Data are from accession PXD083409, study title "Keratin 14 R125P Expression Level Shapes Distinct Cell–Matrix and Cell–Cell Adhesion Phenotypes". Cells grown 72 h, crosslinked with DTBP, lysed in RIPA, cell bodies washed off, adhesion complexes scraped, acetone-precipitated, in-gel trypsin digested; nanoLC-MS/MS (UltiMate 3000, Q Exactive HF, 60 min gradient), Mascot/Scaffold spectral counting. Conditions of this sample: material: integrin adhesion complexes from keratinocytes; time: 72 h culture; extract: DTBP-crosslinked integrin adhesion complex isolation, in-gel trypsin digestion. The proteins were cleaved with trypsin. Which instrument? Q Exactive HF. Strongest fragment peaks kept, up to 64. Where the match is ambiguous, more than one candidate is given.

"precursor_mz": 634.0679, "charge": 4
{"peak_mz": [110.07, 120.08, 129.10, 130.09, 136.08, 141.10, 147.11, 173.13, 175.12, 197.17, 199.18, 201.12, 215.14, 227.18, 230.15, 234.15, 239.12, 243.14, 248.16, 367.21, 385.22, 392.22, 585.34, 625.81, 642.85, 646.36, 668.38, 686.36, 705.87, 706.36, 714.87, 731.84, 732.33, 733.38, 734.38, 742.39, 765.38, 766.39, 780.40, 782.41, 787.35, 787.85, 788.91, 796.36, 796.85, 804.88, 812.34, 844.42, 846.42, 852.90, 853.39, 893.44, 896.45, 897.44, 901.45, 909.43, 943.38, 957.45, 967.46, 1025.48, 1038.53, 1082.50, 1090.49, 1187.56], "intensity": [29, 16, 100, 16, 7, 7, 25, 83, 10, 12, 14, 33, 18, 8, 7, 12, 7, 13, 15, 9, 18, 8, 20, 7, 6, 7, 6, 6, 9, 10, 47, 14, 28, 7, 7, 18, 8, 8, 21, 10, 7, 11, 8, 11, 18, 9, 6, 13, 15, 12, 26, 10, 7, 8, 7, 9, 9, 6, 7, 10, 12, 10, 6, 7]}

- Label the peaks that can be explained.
  immonium H 110.07, y1-H2O 129.10, y1-NH3 130.09, y1 147.11, y2-H2O 230.15, b4-NH3²⁺ 234.15, y2 248.16, y3-H2O 367.21, y3 385.22, y5 585.34, b11²⁺ 642.85, y6-CH4SO 668.38, b12²⁺ 686.36, b13-H2O²⁺ 705.87, b13-NH3²⁺ 706.36, b13²⁺ 714.87, b14²⁺ 780.40, b15²⁺ 844.42, y7 846.42, b16²⁺ 901.45, y8-NH3 957.45, y18²⁺ 1025.48

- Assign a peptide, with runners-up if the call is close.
  KLLEGEESRLESGMQNM(ox)SIHTK
Estimated confidence: 0.99
Other candidates: none

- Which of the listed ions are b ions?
  b11, b12, b13, b14, b15 and b16.

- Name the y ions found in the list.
  y1, y2, y3, y5, y7 and y18.

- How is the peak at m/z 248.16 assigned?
  Identity of m/z 248.16: y2 - the last 2 residues (TK), charge 1+.

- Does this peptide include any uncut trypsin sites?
  2 altogether: after K1 and R9.